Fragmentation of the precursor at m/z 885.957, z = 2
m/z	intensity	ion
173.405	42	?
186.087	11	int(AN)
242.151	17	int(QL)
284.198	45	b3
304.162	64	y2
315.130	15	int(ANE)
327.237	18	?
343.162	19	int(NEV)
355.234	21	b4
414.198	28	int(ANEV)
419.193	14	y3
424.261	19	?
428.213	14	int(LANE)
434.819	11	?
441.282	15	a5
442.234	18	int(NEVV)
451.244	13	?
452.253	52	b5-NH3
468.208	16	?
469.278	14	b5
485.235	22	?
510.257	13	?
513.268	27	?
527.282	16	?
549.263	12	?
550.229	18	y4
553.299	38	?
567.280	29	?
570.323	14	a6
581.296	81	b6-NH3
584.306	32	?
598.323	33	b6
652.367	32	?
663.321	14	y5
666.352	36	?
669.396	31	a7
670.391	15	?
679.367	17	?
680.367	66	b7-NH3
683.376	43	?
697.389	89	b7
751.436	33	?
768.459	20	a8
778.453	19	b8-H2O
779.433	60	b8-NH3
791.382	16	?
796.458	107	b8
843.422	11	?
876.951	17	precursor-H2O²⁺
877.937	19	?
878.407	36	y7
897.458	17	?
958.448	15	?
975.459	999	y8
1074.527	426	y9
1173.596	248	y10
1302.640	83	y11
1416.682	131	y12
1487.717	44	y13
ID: IGLANEVVPSQLMDER
P(correct): 99%
Mods: none | Explained intensity: 84% | Protein match: Putative polyketide biosynthesis enoyl-CoA hydratase PksH (pksH, A0A0D8FW65) | Taxon: Ferrimicrobium acidiphilum | Precursor neutral mass: 1769.899 Da | Order not shown by the fragments: I1-L3, S10-Q11, E15-R16

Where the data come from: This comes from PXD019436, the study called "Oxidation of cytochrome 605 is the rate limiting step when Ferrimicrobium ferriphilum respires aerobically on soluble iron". Source organism: Ferrimicrobium acidiphilum DSM 19497. Recorded for this sample: strain: DSM 19497; material: cells. Digestion: trypsin. Instrument: Orbitrap Fusion (fragmentation by HCD).